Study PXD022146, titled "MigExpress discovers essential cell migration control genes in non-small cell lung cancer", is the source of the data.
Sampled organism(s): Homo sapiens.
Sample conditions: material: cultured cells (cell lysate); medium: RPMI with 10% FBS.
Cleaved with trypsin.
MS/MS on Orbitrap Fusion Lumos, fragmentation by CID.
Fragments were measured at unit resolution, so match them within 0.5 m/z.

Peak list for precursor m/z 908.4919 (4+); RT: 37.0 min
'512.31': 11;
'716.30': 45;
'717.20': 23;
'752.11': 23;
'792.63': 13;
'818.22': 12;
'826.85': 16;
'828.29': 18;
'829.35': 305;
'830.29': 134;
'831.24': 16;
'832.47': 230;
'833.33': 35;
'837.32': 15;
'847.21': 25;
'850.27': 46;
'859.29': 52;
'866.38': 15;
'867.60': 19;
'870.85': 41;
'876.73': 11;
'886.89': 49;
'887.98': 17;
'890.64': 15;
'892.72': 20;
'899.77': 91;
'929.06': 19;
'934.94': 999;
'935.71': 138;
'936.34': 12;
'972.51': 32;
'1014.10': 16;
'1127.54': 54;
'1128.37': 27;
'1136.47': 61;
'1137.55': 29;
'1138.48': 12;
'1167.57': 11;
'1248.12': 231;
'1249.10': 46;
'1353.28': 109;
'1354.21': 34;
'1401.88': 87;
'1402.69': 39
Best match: [TMT6plex]-ISQSALPPLPGSPAIQINGEWETHK[TMT6plex]DSSGR
Posterior probability: 60%
Could also be: none
Precursor neutral mass: 3629.938 Da
Peaks accounted for: 934.94 (y24 3+); 829.35 (b6); 1248.12 (y21 2+); 832.47 (y21 3+); 830.29 (b6 13C); 1353.28 (y23 2+); 1401.88 (y24 2+); 1136.47 (b9); 1127.54 (y18 2+); 716.30 (b5); 972.51 (y25 3+); 1137.55 (b9 13C); 717.20 (b5 13C); 752.11 (y18 3+)